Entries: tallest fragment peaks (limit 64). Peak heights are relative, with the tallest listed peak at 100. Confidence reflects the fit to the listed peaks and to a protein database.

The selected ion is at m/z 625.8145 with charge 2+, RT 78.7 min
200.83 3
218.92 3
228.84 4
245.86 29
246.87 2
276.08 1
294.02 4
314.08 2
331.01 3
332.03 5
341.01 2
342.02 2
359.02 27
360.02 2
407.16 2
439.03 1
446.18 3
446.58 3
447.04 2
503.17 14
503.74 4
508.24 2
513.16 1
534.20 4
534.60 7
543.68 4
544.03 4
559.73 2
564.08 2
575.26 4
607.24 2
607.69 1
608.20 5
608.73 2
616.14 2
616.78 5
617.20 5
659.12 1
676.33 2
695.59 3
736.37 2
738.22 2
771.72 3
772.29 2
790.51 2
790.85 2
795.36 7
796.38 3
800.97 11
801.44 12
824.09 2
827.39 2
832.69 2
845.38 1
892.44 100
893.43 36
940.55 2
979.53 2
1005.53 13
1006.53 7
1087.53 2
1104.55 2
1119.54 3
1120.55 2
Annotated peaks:
m/z 446.18: y3 +WLK
m/z 575.26: y4 +E
m/z 795.36: y6 +GY
m/z 892.44: y7 +P
m/z 1005.53: y8 +L
m/z 503.17: y8++
m/z 1119.54: y9 +N
m/z 245.86: b2 +MN
m/z 359.02: b3 +L
m/z 513.16: b5 +PG
m/z 676.33: b6 +Y
m/z 616.78: precursor-H2O++
m/z 360.02: b3 isotope
m/z 796.38: y6 isotope
m/z 893.43: y7 isotope
m/z 1006.53: y8 isotope
m/z 1120.55: y9 isotope
Hits:
1. MNLPGYEWLK - 0.99
PTMs: none | Elemental formula: C59H87N13O15S | Calculated monoisotopic mass: 1249.6165 Da | Mass error: -1.7 ppm | Explained intensity: 65% | Stretches of unproven order: W8-K10

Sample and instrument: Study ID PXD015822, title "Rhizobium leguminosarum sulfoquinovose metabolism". Organism of origin: Rhizobium cf. leguminosarum. Sample details: material: whole cell lysate; treatment: sulfoquinovose. Protease for the digest: trypsin. Spectra from LTQ Orbitrap Elite, fragmentation method CID. Fragment m/z values are accurate only to about 0.5.